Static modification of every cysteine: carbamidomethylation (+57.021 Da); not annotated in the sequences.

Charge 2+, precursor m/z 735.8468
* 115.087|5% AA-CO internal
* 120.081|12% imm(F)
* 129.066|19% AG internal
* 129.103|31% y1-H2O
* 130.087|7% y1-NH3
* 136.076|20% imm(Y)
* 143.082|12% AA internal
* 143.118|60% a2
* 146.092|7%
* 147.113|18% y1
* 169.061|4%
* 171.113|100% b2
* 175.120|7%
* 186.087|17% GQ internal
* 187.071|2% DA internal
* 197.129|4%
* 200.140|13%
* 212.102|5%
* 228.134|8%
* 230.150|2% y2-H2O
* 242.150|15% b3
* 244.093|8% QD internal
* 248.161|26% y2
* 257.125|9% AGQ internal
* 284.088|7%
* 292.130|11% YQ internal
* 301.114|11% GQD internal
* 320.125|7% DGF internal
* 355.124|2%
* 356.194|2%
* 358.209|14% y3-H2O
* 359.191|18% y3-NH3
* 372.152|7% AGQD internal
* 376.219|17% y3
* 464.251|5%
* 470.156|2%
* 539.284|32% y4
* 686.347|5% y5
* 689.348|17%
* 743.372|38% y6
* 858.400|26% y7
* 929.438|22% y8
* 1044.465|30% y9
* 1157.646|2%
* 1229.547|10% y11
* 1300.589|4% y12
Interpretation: VAAGQDADGFYQTK (very high)
Modifications: none | Elemental formula: C64H95N17O23 | Precursor error: +0.3 ppm | Share of listed intensity explained: 88% | Cleavages seen: 11 of 13 | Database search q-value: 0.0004 | Species: Leishmania mexicana | Stretches of unproven order: V1-A2, G4-Q5

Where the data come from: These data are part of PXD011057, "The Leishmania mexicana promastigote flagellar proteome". Biological source: Leishmania mexicana MHOM/GT/2001/U1103. The sample: run type: fraction series; time: promastigote stage; material: deflagellated cell bodies; extract: detergent-soluble (1% octylglucoside supernatant); fraction: gel slice 3. Digestion enzyme: trypsin. Recorded on Q Exactive.